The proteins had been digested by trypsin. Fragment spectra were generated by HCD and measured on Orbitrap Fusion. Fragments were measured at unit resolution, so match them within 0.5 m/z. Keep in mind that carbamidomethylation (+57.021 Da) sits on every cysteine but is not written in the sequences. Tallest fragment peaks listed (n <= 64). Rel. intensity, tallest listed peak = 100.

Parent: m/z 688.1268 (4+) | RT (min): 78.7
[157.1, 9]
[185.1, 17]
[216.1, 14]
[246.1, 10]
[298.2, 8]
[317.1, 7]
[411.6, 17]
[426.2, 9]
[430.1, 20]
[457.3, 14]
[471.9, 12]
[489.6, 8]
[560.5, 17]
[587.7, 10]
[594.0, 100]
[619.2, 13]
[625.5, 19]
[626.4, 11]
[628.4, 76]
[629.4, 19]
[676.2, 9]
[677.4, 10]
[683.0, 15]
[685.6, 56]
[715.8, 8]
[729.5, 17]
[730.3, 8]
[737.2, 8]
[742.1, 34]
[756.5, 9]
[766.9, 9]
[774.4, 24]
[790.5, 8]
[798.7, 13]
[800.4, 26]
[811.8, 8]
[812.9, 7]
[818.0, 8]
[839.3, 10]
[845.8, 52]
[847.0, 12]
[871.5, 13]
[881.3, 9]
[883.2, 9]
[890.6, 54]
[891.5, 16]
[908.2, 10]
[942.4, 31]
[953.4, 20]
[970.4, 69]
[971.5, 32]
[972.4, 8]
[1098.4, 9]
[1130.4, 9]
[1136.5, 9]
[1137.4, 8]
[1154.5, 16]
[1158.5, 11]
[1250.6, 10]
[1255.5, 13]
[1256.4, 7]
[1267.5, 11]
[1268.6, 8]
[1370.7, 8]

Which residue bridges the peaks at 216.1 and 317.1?
That is a gap of 101.0, so it matches threonine (T) (residue mass 101.0).

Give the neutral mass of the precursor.
2748.478 Da, obtained as 4 × (m/z − 1.00728).

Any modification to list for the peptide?
Nope.

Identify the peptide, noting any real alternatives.
#1 TNTLIRDGVPSIINPDDKAGLEAALR (prob. 99%)

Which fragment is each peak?
594.0 [y17+++], 628.4 [y12++], 970.4 [b9], 685.6 [y13++], 890.6 [y17++], 845.8 [y24+++], 742.1 [y14++], 971.5 [b9 M+1], 942.4 [a9], 800.4 [y8], 953.4 [b9-NH3], 430.1 [y4 or b4], 729.5 [y7], 1154.5 [b11], 216.1 [b2], 457.3 [y13+++], 798.7 [y15++], 871.5 [b8], 1255.5 [y12], 1158.5 [y11], 1267.5 [b12 or y24++], 1250.6 [b12-NH3], 1136.5 [b11-H2O], 157.1 [y1-H2O], 730.3 [y7 M+1], 811.8 [y23+++], 1137.4 [b11-H2O M+1], 1256.4 [y12 M+1], 317.1 [b3]

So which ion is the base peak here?
Identity of m/z 594.0: y17+++ - the last 17 residues (PSIINPDDKAGLEAALR), charge 3+.

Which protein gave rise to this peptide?
Electron transfer flavoprotein small subunit (HMPREF0389_00743, D6GPX0), residues 22 to 47.

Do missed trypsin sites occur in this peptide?
The missed-cleavage count is 2, with no cut after R6 and K18.

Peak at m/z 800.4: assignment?
m/z 800.4: y8, the last 8 residues (AGLEAALR), charge 1+.